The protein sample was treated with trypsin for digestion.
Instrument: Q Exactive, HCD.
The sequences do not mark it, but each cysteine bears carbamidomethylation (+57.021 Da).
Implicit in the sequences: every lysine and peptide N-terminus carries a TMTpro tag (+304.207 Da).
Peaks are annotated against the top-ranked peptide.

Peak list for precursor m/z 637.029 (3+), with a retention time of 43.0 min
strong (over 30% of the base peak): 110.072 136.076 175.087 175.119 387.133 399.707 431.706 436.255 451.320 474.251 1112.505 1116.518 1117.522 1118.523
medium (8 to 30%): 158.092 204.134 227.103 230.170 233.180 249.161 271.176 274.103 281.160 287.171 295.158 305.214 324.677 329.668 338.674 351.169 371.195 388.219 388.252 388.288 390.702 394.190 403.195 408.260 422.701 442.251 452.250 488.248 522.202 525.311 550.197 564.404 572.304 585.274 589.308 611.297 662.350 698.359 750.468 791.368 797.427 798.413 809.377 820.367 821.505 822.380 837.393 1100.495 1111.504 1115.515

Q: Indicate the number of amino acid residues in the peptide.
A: Peptide length = 12 residues.

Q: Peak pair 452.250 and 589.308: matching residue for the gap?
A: They sit 137.058 apart, and that matches histidine (H) (residue mass 137.059).

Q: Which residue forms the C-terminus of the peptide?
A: Lysine, symbol K.

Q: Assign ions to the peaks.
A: 110.072 (immonium H) | 274.103 (internal-SEG) | 295.158 (b2^2) | 305.214 (whole tag) | 329.668 (b3-H2O^2) | 338.674 (b3^2) | 371.195 (internal-LAGE) | 394.190 (b4-H2O^2) | 403.195 (b4^2) | 422.701 (b5-H2O^2) | 431.706 (b5^2) | 451.320 (y1) | 452.250 (b1) | 488.248 (b6^2) | 525.311 (b2-CH4SO) | 564.404 (y2) | 589.308 (b2) | 750.468 (y4) | 821.505 (y5)

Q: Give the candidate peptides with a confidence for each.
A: M[Oxidation]HSEGILAGELK [95%]